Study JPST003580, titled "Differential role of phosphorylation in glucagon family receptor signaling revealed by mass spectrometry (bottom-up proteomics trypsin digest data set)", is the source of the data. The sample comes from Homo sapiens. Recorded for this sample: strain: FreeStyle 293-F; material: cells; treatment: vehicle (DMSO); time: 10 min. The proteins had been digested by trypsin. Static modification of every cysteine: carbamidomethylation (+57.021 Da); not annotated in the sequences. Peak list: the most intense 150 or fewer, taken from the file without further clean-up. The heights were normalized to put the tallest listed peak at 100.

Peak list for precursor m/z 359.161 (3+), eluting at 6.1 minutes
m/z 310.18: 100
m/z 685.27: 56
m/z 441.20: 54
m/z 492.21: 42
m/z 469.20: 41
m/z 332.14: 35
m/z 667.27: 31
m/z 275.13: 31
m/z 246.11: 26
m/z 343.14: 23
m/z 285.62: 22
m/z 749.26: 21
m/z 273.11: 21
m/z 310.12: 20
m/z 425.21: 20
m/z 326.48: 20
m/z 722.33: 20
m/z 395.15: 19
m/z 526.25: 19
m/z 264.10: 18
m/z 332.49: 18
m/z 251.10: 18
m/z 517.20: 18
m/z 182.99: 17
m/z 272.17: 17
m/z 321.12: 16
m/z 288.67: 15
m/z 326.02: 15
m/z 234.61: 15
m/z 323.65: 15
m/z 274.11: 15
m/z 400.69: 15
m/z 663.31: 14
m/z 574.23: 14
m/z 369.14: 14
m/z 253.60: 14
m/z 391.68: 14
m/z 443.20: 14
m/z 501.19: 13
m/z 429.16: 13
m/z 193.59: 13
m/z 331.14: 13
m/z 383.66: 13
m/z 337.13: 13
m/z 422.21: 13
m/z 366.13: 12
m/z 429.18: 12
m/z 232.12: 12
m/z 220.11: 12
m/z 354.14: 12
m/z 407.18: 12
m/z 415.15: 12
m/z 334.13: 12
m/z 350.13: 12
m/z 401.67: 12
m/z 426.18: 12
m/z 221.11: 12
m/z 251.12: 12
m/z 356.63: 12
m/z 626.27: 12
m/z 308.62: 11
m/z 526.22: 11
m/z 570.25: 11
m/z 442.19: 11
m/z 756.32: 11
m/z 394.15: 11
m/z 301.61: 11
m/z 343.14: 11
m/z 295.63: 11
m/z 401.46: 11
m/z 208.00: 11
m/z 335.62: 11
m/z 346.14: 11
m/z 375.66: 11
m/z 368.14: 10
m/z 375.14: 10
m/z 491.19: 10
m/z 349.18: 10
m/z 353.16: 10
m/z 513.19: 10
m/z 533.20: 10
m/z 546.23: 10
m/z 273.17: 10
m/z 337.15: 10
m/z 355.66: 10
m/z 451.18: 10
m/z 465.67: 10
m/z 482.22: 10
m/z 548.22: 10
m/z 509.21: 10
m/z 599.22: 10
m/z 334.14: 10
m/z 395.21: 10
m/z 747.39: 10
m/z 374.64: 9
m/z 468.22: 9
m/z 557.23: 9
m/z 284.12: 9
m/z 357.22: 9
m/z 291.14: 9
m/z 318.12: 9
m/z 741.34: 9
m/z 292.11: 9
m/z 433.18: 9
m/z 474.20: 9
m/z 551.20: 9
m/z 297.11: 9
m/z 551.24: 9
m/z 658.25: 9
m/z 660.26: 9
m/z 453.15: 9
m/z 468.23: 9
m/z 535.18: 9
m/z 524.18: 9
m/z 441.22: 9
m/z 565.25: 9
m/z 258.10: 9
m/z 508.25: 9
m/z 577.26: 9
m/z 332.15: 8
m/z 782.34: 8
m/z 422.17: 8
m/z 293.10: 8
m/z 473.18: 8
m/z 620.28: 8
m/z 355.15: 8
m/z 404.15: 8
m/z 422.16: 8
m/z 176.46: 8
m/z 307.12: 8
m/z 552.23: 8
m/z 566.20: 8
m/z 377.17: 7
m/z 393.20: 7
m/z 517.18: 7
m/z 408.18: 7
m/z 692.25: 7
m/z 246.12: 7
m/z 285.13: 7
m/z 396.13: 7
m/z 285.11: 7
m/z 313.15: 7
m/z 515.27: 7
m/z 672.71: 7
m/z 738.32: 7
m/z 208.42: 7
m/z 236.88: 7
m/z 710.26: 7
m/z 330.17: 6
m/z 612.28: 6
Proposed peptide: QM[Oxidation]HHTDYK
Estimated confidence: 0.98
Not ruled out: n/a
Mods: oxidation on M2
Molecular formula: C45H66N14O15S
Calculated monoisotopic mass: 1074.4553 Da
Matched intensity: 16%
Cleavages seen: 6 of 7
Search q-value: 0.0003
Species: Homo sapiens
Observed mass: 1074.461 Da
Residues the ladder does not order: Y7-K8
Labelled peaks:
* 310.18 = y_2+
* 425.21 = y_3+
* 526.25 = y_4+
* 663.31 = y_5+
* 332.15 = y_5++
* 400.69 = y_6++
* 474.20 = y_7++
* 383.66 = b_6++
* 508.25 = y_4-H2O+
* 509.21 = y_4-NH3+
* 782.34 = y_6-H2O+
* 391.68 = y_6-H2O++
* 395.15 = b_3-H2O+
* 396.13 = b_3-NH3+
* 533.20 = b_4-NH3+
* 749.26 = b_6-NH3+
* 374.64 = b_6-H2O++
* 375.14 = b_6-NH3++
* 353.16 = p-H2O+++